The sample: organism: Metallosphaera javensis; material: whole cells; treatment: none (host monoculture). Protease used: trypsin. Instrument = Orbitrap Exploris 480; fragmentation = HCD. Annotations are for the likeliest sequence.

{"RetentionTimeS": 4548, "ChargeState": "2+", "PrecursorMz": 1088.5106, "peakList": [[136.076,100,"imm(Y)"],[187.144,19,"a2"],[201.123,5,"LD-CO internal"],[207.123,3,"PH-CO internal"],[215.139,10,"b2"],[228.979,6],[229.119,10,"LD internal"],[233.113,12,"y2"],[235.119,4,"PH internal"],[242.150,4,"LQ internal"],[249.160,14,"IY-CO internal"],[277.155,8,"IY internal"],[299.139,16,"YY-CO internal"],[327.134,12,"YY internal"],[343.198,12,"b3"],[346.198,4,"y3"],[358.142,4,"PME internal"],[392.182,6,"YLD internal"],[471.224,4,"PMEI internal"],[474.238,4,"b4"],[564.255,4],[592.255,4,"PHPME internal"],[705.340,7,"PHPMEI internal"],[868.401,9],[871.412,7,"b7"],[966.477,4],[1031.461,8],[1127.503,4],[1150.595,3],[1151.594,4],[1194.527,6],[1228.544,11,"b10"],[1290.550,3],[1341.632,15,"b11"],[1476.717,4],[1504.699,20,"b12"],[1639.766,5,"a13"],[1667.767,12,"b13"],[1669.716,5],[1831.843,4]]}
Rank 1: TLQMYPHPMEIYYYLDV [99%]
Elemental formula: C103H146N20O28S2 | Monoisotopic mass: 2175.0057 Da | Mass error: +0.4 ppm | Matched intensity: 84% | Cleavages seen: 10 of 16